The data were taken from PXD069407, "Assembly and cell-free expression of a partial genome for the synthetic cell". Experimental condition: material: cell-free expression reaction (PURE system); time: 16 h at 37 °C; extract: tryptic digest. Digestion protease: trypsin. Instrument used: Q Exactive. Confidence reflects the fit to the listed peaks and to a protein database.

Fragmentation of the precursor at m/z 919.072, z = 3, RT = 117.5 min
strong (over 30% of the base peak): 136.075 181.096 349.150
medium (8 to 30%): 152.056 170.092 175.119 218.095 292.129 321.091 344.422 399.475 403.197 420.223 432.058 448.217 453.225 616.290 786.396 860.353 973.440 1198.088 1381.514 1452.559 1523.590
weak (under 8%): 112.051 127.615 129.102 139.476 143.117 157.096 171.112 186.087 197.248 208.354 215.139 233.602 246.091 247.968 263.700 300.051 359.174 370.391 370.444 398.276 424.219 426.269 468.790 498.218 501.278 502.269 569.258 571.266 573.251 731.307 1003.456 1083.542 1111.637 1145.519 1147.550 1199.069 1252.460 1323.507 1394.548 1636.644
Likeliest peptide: YQGVVGLEGDTLAAC[Glutathione]LEDYFMR [good]
PTMs: glutathionylation on C15 | Molecular formula: C118H179N29O41S3 | Intensity explained: 52% | Measured neutral mass: 2754.194 Da
Labelled peaks: int(GV-CO) at 129.102, Imm-Y at 136.075, int(GL-CO) at 143.117, int(GV) at 157.096, int(GL) at 171.112, y1+ at 175.119, int(QG) at 186.087, int(TL) at 215.139, b2+ at 292.129, b3+ at 349.150, a4+ at 420.223, b4+ at 448.217, y3+ at 453.225, y4+ at 616.290, y5+ at 731.307, y6+ at 860.353, y7+ at 973.440, y8+ at 1381.514, y9+ at 1452.559, y10+ at 1523.590